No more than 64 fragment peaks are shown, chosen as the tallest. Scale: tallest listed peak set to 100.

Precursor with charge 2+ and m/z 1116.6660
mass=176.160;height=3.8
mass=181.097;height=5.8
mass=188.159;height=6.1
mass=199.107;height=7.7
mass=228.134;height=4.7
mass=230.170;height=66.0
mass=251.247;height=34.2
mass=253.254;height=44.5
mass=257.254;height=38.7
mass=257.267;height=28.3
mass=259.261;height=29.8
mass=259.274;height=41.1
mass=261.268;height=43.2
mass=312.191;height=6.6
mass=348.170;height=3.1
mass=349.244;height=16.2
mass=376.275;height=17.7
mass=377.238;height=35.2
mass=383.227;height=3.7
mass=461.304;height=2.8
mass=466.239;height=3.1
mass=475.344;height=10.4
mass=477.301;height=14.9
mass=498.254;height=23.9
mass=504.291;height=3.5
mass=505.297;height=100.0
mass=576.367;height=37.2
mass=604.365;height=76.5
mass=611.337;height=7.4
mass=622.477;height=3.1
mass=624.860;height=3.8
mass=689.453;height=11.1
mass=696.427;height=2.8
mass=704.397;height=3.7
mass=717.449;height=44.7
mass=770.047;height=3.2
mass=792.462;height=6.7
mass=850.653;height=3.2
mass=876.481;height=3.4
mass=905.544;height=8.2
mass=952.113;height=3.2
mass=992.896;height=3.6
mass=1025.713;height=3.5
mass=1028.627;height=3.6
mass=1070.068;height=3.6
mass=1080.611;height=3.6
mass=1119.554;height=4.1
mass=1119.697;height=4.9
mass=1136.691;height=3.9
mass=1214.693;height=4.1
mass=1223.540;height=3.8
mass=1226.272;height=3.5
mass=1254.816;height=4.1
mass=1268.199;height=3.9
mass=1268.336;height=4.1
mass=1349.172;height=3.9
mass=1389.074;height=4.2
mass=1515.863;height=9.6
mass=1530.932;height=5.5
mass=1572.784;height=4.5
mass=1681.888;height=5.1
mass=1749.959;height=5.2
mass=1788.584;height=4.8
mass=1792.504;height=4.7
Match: (tmt)-FQVIPTLADILSETVK(tmt) [99%]
Elemental formula: C98[13C]8H176N20[15N]2O29; Share of listed intensity explained: 56%; Backbone bonds with an ion: 10 of 15; Measured neutral mass: 2231.317 Da
Peak assignments:
* 376.28 = y1
* 475.34 = y2
* 792.46 = y5
* 905.54 = y6
* 377.24 = b1
* 505.30 = b2
* 604.37 = b3
* 717.45 = b4
* 1028.63 = b7
* 1214.69 = b9
* 349.24 = a1
* 477.30 = a2
* 576.37 = a3
* 689.45 = a4
* 181.10 = internal PT-H2O
* 199.11 = internal PT
* 228.13 = internal QV
* 312.19 = internal IPT
* 383.23 = internal PTLA
* 498.25 = internal PTLAD
* 611.34 = internal PTLADI
* 230.17 = cleaved tag

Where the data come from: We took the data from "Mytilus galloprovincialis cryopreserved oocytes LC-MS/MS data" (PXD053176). Origin (species): Mytilus galloprovincialis. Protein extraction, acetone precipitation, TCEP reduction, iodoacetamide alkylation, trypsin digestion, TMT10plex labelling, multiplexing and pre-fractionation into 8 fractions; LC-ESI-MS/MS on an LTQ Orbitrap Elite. Conditions of this sample: material: oocytes; multiplexed conditions: seawater control, DMSO 1.5 M, ethylene glycol 1.5 M, each cryoprotectant with flash freezing or monitored slow freezing; fraction: 8. Proteins were cut into peptides with trypsin. Tandem mass spectra were obtained on LTQ Orbitrap Elite.